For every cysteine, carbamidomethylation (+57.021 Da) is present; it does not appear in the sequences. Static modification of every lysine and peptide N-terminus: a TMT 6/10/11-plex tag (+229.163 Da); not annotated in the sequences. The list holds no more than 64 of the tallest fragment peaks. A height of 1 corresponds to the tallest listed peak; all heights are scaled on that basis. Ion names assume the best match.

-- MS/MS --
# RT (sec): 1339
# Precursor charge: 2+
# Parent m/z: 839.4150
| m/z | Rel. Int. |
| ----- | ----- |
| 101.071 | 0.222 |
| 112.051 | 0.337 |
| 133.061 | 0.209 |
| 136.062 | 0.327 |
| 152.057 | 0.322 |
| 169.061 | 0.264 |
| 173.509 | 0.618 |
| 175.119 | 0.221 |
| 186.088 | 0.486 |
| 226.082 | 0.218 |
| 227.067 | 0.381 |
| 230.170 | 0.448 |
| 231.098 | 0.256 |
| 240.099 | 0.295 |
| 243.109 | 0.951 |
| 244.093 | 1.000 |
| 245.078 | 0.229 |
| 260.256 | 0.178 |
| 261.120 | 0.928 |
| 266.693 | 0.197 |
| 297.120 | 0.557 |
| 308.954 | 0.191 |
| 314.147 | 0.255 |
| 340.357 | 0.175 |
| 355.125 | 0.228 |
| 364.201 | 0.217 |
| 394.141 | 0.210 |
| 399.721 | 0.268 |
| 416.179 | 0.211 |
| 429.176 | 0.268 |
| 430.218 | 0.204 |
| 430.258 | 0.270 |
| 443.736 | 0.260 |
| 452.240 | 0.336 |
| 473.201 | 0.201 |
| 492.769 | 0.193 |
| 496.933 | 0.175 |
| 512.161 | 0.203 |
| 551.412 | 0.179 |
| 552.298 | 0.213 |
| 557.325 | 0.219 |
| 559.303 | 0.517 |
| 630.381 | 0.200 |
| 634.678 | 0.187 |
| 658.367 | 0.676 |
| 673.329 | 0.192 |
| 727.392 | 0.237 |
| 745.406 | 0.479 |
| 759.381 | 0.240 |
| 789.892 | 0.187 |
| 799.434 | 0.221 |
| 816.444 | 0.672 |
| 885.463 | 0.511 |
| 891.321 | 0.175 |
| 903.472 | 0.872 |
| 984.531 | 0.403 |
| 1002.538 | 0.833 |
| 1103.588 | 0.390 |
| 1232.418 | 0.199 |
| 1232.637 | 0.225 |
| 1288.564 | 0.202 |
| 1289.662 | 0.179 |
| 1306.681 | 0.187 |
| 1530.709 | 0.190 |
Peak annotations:
244.093,y2-NH3
243.109,y2-H2O
261.120,y2
903.472,b8
1002.538,b9
658.367,b5
816.444,b7
559.303,b4
885.463,b8-H2O
745.406,b6
230.170,tag ion
984.531,b9-H2O
1103.588,b10
429.176,y4-NH3
314.147,internal GQQ
727.392,b6-H2O
1232.637,b11
101.071,immonium Q
416.179,internal TEGQ
133.061,y1
630.381,a5
1289.662,b12
Shortlist:
#1 GQGSVSASVTEGQQN, probability 0.99
Formula: C64[13C]4H113N20[15N]O28
Precursor mass error: -0.8 ppm
Intensity explained: 50%
Cleavages seen: 11 of 14
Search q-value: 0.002
From protein: Protein SEC13 homolog (SEC13, P55735)
Protein positions: 306-320
Taxon: Homo sapiens
Observed mass: 1676.815 Da
Residues the ladder does not order: G1-S4

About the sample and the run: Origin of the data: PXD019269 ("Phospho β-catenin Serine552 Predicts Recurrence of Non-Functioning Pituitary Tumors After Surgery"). Biological source: Homo sapiens. Experimental condition: material: pituitary tumour tissue; clinical group: non-functioning pituitary tumour; extract: TiO2 phosphopeptide enrichment; tmt channels: non-invasive/non-recurrent (126), invasive (127, 129), recurrent (130); fraction: bRPLC fraction 6. The digesting enzyme was trypsin. Measured on LTQ Orbitrap (HCD).